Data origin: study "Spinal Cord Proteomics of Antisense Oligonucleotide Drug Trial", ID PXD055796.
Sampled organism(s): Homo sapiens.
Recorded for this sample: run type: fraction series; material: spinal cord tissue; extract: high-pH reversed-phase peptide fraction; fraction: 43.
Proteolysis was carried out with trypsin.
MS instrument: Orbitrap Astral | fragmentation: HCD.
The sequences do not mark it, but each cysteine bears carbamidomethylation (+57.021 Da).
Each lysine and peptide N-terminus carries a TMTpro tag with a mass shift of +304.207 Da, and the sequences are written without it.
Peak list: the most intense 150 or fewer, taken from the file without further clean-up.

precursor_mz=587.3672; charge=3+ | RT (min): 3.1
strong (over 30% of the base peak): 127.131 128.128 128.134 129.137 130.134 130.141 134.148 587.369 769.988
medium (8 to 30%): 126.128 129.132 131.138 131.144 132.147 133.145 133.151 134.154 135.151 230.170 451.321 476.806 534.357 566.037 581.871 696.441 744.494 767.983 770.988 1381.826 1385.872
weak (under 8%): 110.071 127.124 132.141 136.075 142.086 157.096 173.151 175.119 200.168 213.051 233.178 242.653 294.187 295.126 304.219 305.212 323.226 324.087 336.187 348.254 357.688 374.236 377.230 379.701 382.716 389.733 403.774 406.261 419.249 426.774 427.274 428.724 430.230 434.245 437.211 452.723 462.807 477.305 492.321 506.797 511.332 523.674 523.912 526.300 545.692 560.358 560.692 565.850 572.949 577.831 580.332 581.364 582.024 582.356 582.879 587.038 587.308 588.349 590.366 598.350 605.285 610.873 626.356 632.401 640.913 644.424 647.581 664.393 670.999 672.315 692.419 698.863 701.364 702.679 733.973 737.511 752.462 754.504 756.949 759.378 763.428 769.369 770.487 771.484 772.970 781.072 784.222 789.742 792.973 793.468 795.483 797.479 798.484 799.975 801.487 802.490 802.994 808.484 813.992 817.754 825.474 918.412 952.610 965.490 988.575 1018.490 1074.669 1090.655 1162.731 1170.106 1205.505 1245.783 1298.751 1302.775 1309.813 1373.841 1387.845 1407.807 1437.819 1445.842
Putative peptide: KTNPLM[+15.9949]K
Est. probability: 80%
Precursor neutral mass: 1759.080 Da
What each peak is: reporter ion at 126.128, reporter ion at 127.124, reporter ion at 127.131, reporter ion at 128.128, reporter ion at 128.134, reporter ion at 129.132, reporter ion at 129.137, reporter ion at 130.134, reporter ion at 130.141, reporter ion at 131.138, reporter ion at 131.144, reporter ion at 132.141, reporter ion at 132.147, reporter ion at 133.145, reporter ion at 133.151, reporter ion at 134.148, reporter ion at 134.154, reporter ion at 135.151, tag ion at 305.212, y1 at 451.321, b3^2+ at 476.806, b3^2+ isotope at 477.305, y2-CH4SO at 534.357, precursor-H2O^3+ at 581.364, b5^2+ at 581.871, precursor^3+ at 587.369, y2 at 598.350, b1 at 737.511, y4-CH4SO at 744.494, y4 at 808.484, b3 at 952.610, b5 at 1162.731